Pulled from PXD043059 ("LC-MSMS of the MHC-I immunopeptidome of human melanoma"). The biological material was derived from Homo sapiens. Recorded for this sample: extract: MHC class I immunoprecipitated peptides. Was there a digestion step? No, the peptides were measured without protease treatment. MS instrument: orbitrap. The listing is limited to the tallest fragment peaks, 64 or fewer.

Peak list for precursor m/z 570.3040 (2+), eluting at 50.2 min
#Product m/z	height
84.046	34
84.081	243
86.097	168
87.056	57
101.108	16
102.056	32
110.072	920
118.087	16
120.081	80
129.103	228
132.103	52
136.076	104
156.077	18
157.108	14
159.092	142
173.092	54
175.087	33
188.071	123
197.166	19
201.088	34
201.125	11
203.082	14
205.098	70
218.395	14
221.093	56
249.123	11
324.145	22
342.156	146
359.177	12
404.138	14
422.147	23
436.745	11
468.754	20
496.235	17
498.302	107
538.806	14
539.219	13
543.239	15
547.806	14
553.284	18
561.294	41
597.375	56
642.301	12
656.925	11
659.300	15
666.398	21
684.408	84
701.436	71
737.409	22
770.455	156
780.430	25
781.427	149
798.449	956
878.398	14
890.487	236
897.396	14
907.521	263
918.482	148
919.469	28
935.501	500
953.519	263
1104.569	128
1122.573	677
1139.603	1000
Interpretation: RVLEVSNHW (confident)
Calculated monoisotopic mass: 1138.5883 Da
Precursor error: +4.5 ppm
Bonds covered: 5 of 8
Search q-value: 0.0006
Protein match: Lysine-specific histone demethylase 2 (KDM1B, Q8NB78)
Observed mass: 1138.593 Da
Order not fixed by the main ion series: R1-E4
Interpreted peaks: 205.098 -> y1, 342.156 -> y2, 543.239 -> y4, 642.301 -> y5, 498.302 -> b4, 597.375 -> b5, 684.408 -> b6, 798.449 -> b7, 935.501 -> b8, 324.145 -> y2-18, 666.398 -> b6-18, 780.430 -> b7-18, 781.427 -> b7-17, 918.482 -> b8-17, 770.455 -> a7, 561.294 -> parent-18^2, 1139.603 -> parent, 84.046 -> immonium E-18, 86.097 -> immonium L/I, 87.056 -> immonium N, 102.056 -> immonium E, 110.072 -> immonium H, 159.092 -> immonium W